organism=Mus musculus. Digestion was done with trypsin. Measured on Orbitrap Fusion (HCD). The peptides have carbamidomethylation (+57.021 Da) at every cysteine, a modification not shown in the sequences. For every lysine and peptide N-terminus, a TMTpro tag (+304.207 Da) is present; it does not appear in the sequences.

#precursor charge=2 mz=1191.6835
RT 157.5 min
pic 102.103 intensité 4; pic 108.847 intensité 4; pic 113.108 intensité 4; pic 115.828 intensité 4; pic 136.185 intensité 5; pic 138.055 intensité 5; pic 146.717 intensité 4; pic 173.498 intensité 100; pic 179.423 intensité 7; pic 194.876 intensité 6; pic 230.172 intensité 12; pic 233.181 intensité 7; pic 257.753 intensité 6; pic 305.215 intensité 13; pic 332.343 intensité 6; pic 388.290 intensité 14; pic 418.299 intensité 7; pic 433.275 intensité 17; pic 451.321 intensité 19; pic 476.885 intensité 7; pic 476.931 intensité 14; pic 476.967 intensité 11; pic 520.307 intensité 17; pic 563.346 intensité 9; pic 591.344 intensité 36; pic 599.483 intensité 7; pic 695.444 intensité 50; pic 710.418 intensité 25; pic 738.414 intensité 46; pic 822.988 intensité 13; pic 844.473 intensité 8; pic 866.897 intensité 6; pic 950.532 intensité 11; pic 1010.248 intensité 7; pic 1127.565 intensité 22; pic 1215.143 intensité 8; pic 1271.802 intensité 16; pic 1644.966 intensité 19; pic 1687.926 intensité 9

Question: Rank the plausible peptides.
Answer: QSAFPFESGKPFK
P(correct): 99%

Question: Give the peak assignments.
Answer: 305.215 [cleaved tag] | 433.275 [b1] | 451.321 [y1] | 520.307 [b2] | 563.346 [a3] | 591.344 [b3] | 695.444 [y3] | 710.418 [a4] | 738.414 [b4] | 822.988 [y9^2] | 844.473 [b10^2] | 950.532 [int. PFESGK] | 1271.802 [y6] | 1644.966 [y9] | 1687.926 [b10]

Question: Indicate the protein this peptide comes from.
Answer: Galectin-3 (Lgals3, P16110), residues 201 to 213.

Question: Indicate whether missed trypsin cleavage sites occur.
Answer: There are none.